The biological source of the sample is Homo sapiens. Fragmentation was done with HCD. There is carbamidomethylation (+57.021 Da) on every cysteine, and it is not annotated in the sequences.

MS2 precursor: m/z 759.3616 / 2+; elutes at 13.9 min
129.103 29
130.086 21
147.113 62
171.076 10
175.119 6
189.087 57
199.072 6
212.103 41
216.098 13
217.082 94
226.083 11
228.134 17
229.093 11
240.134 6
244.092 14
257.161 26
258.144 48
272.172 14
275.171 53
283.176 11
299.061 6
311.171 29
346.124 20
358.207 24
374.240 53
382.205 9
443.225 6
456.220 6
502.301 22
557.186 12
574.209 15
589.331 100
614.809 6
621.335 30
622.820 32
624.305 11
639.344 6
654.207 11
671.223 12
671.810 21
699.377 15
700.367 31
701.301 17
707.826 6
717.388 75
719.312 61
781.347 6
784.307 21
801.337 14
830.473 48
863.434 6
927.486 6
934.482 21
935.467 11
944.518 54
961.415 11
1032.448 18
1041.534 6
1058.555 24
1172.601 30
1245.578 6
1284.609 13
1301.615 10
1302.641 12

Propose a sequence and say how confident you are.
SEENNNLQSQVQK
Estimated confidence: confident
Lower-ranked matches: none

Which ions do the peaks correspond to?
147.11: y1
275.17: y2
374.24: y3
502.30: y4
589.33: y5
717.39: y6
830.47: y7
944.52: y8
1058.56: y9
1172.60: y10
217.08: b2
346.12: b3
574.21: b5
801.34: b7
129.10: y1-H2O
130.09: y1-NH3
257.16: y2-H2O
258.14: y2-NH3
699.38: y6-H2O
700.37: y6-NH3
927.49: y8-NH3
1041.53: y9-NH3
1284.61: y11-NH3
199.07: b2-H2O
557.19: b5-NH3
671.22: b6-NH3
784.31: b7-NH3
189.09: a2
216.10: internal QS
226.08: internal EN-H2O
228.13: internal NL
229.09: internal NN
244.09: internal EN
443.23: internal NLQS
456.22: internal NNNL